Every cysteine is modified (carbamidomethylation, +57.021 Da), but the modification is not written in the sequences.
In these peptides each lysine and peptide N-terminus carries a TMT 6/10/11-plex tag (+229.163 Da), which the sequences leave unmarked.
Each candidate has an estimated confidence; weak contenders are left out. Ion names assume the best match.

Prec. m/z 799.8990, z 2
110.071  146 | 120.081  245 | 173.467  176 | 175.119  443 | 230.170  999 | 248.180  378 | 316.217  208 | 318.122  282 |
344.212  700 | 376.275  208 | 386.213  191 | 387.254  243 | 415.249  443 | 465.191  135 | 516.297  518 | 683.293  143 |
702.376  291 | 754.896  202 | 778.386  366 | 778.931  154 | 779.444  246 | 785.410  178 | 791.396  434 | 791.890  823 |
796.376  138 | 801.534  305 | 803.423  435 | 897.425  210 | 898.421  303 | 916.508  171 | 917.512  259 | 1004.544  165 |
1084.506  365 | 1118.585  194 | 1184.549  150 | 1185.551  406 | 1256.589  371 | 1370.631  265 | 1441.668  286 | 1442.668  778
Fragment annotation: 175.119 -> y1; 683.293 -> y5; 796.376 -> y6; 897.425 -> y7; 1184.549 -> y9; 344.212 -> b1; 415.249 -> b2; 516.297 -> b3; 702.376 -> b4; 803.423 -> b5; 916.508 -> b6; 318.122 -> y2-NH3; 465.191 -> y3-NH3; 785.410 -> b5-H2O; 316.217 -> a1; 387.254 -> a2; 120.081 -> imm F; 230.170 -> cleaved tag
What it could be:
- NATWTLSNFCR (prob. 99%)
Modified residues: only the fixed ones; Error: -2.5 ppm; Share of listed intensity explained: 46%; Source protein: Importin subunit alpha (CTHT_0052900, G0SDT2); Neutral mass: 1597.783 Da; Order not fixed by the main ion series: S7-C10

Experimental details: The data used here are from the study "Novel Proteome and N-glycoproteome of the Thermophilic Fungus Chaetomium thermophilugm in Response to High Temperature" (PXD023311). The material is from Thermochaetoides thermophila. The proteins were cleaved with trypsin. Setup: Q Exactive Plus, HCD.